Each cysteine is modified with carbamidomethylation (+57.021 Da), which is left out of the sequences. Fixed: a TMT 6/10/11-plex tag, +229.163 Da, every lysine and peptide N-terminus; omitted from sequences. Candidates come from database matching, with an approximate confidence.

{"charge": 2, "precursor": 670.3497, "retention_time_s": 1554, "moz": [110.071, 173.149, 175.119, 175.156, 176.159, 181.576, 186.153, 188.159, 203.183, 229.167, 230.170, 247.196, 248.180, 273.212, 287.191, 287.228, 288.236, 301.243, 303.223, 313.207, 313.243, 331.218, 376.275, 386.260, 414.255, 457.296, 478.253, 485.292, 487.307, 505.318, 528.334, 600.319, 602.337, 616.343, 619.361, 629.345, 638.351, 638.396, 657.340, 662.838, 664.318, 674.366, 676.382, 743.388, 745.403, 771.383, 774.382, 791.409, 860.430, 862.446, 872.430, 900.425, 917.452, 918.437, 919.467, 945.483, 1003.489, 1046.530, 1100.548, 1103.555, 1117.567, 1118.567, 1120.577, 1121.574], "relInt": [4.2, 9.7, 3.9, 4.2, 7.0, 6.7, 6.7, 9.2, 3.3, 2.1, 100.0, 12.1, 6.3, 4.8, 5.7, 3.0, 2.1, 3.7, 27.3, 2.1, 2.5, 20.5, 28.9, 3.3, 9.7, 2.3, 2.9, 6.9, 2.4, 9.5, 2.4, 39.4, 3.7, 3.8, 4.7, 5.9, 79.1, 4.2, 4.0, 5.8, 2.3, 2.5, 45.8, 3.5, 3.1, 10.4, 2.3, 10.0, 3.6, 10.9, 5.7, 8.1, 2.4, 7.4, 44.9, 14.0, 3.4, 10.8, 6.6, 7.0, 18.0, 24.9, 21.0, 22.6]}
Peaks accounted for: 376.275 -> y1 +K, 505.318 -> y2 +E, 619.361 -> y3 +N, 676.382 -> y4 +G, 791.409 -> y5 +D, 862.446 -> y6 +A, 331.218 -> b1 +T, 478.253 -> b2 +M[+15.9949], 664.318 -> b4 +AD, 487.307 -> y2-H2O, 602.337 -> y3-NH3, 774.382 -> y5-NH3, 945.483 -> y7-CH4SO, 414.255 -> b2-CH4SO, 485.292 -> b3-CH4SO, 600.319 -> b4-CH4SO, 657.340 -> b5-CH4SO, 771.383 -> b6-CH4SO, 900.425 -> b7-CH4SO, 303.223 -> a1, 638.351 -> prec-CH4SO++, 230.170 -> cleaved tag
Peptide call: TM[+15.9949]ADGNEK - very strong, 99%
Chemical formula: C49[13C]8H96N12[15N]2O20S | Calculated monoisotopic mass: 1338.6855 Da | Protein match: 14-3-3 protein eta (Ywhah, P68510) | Organism: Mus musculus | Neutral mass: 1338.685 Da | Stretches of unproven order: none

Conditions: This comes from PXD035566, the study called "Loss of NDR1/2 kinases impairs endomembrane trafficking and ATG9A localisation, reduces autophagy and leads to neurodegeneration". The specimen is from Mus musculus. Proteins were subjected to digestion with trypsin. Instrument and fragmentation method: Orbitrap Eclipse, HCD.